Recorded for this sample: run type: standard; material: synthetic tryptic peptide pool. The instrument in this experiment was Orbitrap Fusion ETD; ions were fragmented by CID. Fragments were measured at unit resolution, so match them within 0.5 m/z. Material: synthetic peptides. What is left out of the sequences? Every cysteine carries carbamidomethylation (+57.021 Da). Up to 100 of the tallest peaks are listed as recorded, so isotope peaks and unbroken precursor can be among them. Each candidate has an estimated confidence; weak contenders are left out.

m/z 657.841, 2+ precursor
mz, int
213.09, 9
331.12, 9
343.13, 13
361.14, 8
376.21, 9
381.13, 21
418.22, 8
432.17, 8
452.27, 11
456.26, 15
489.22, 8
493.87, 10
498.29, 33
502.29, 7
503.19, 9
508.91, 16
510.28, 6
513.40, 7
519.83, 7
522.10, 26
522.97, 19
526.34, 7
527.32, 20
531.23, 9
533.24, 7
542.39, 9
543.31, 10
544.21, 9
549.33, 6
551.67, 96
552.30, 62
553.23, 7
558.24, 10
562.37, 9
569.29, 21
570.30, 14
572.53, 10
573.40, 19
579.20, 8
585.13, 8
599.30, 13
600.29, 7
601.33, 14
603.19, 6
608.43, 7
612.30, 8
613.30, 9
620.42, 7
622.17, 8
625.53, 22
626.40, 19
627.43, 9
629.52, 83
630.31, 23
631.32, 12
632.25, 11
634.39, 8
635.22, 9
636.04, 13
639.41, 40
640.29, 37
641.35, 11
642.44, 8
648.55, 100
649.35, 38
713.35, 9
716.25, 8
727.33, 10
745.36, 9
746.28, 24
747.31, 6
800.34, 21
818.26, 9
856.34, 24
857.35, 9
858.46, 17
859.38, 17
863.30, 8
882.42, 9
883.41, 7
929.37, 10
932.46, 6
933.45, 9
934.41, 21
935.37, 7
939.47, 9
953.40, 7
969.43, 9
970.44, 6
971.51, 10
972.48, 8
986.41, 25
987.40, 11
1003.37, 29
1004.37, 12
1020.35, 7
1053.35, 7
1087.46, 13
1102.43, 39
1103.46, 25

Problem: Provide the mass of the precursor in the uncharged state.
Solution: 1313.667 Da, from (m/z − 1.00728) × 2.

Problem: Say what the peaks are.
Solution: y3 (381.13), y4 (452.27), y5 (599.30), y6 (727.33), y7 (856.34), y8 (1003.37), y8²⁺ (502.29), y9 (1102.43), y9²⁺ (551.67), y10²⁺ (601.33), b2 (213.09), b6 (716.25), b7 (863.30), b8 (934.41), precursor-H2O²⁺ (648.55), y7+i (857.35), b8+i (935.37), y9+i (1103.46)

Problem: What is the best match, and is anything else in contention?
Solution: LVVM(+15.99)EQFASFK
Match confidence: high
Lower-ranked matches: none close

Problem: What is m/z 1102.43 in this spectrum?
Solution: Ion y9 is the peak at m/z 1102.43: the last 9 residues (VMEQFASFK), charge 1+.

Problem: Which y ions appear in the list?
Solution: y3, y4, y5, y6, y7, y8, y9 and y10.

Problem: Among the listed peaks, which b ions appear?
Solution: b2, b6, b7 and b8.